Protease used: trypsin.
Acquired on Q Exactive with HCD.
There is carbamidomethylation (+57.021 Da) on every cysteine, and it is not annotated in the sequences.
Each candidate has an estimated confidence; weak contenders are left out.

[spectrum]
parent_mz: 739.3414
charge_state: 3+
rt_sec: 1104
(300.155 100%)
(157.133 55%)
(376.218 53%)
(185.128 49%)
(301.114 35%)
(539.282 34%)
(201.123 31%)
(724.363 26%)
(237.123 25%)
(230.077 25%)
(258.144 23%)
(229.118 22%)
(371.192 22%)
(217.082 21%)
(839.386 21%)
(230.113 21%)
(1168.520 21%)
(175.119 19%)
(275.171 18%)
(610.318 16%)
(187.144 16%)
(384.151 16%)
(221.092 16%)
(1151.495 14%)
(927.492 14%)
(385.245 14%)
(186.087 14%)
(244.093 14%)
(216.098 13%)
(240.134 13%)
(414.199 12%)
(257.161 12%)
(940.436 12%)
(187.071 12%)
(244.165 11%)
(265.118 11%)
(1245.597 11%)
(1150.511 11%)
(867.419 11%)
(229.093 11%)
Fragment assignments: y2 +QK (275.171); y3 +T (376.218); y4 +Y (539.282); y5 +A (610.318); y6 +N (724.363); y7 +D (839.386); y8 +T (940.436); y11 +GGN (1168.520); b2 +IA (185.128); b3 +D (300.155); y2-H2O (257.161); y2-NH3 (258.144); y11-H2O (1150.511); y11-NH3 (1151.495); b9-H2O (867.419); a2 (157.133); int AN (186.087); int AD (187.071); int DL-CO (201.123); int NT (216.098); int TD (217.082); int YG (221.092); int GGN (229.093); int DL (229.118); int ND (230.077); int TQ (230.113); int TY-CO (237.123); int TY (265.118); int AND (301.114); int ADLA (371.192); int DLAN (414.199)
ID: IADLANDATYGGNTDNAYTQK (very high, 99%)
Molecular formula: C93H142N26O37 | Monoisotopic mass: 2215.0029 Da | Error: -0.2 ppm | Explained intensity: 86% | Precursor neutral mass: 2215.002 Da | Residues whose order the peaks leave open: I1-A2, L4-Y10, G11-N13, Q20-K21